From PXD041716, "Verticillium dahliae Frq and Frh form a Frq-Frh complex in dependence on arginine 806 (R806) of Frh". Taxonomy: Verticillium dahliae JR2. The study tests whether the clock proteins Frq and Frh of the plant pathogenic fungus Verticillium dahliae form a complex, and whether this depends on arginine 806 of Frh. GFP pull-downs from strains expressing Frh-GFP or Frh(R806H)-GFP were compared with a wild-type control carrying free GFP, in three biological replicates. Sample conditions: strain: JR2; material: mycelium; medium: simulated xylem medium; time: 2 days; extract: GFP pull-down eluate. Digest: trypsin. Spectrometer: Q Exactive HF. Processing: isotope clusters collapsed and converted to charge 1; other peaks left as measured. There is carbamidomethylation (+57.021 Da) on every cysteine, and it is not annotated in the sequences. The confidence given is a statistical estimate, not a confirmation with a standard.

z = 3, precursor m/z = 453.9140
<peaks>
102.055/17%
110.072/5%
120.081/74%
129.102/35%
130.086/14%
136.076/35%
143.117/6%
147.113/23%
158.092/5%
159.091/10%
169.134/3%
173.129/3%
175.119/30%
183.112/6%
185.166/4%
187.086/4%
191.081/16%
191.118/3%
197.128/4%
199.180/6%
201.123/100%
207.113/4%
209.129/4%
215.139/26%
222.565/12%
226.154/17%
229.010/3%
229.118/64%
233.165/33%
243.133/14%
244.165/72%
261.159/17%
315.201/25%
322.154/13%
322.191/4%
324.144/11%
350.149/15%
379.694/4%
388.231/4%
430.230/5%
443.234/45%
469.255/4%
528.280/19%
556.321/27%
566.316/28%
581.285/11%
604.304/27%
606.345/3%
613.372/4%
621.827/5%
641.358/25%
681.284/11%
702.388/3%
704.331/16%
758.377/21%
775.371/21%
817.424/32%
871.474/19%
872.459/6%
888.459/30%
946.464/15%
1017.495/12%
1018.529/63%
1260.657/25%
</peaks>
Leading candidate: VEIFLGRDDAPK
Confidence: 0.99
Mods: none
Error: +0.6 ppm
Matched intensity: 59%
Bond coverage: 9 of 11
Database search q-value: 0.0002
Observed mass: 1358.720 Da
Peak annotations:
102.055	imm(E)
120.081	imm(F)
129.102	y1-18
130.086	y1-17
147.113	y1
201.123	a2
215.139	internal EI-28
226.154	y2-18
229.118	b2
233.165	internal IF-28
243.133	internal EI
244.165	y2
261.159	internal IF
315.201	y3
379.694	y7^2+
430.230	y4
566.316	y10^2+
621.827	y11-18^2+
641.358	b6-18
758.377	y7
871.474	y8
1018.529	y9
1260.657	y11